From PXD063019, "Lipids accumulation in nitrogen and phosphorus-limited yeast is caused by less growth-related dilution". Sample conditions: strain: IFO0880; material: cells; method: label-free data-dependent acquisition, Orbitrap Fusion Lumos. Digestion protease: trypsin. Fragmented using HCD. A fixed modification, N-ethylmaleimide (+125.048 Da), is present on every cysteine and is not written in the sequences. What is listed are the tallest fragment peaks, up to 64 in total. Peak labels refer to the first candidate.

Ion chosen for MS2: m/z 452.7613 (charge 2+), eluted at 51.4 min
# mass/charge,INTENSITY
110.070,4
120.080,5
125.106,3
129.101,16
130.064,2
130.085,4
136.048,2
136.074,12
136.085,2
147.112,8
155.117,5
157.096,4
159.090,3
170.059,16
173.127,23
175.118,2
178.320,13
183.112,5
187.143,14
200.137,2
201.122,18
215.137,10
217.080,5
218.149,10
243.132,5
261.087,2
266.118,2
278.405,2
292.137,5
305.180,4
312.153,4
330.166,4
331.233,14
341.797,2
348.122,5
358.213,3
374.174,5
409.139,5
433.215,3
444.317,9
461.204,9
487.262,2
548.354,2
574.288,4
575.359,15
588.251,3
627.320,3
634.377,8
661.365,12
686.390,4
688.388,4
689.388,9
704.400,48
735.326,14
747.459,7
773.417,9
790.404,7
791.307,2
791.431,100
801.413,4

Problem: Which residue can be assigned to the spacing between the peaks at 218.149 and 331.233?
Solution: With a residue mass of 113.084, leucine or isoleucine (L/I) matches the gap of 113.084.

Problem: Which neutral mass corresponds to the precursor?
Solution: 903.508 Da; that is (m/z − 1.00728) times 2.

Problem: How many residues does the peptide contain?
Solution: It has 8 residues.

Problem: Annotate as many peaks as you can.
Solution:
| m/z | ion |
|---|---|
| 147.112 | y1 +K |
| 218.149 | y2 +A |
| 331.233 | y3 +L |
| 444.317 | y4 +I |
| 575.359 | y5 +M |
| 704.400 | y6 +E |
| 791.431 | y7 +S |
| 201.122 | b2 +LS |
| 330.166 | b3 +E |
| 461.204 | b4 +M |
| 574.288 | b5 +I |
| 129.101 | y1-H2O |
| 130.085 | y1-NH3 |
| 200.137 | y2-H2O |
| 686.390 | y6-H2O |
| 773.417 | y7-H2O |
| 183.112 | b2-H2O |
| 312.153 | b3-H2O |
| 173.127 | a2 |
| 217.080 | int. SE |
| 261.087 | int. EM |
| 348.122 | int. SEM |
| 358.213 | int. MIL |
| 374.174 | int. EMI |

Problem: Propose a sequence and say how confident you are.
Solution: LSEMILAK
Assignment confidence: 0.99

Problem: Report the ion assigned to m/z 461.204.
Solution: You are looking at b4 at m/z 461.204, which corresponds to the first 4 residues (LSEM), charge 1+.

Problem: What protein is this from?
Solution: Transketolase (AAT19DRAFT_15631, A0A2T0A7S1, Rhodotorula toruloides), residues 363 to 370; the same sequence is also encoded elsewhere (other genes: 3).

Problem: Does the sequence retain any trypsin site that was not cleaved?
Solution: Zero.

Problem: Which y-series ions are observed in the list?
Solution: y1, y2, y3, y4, y5, y6 and y7.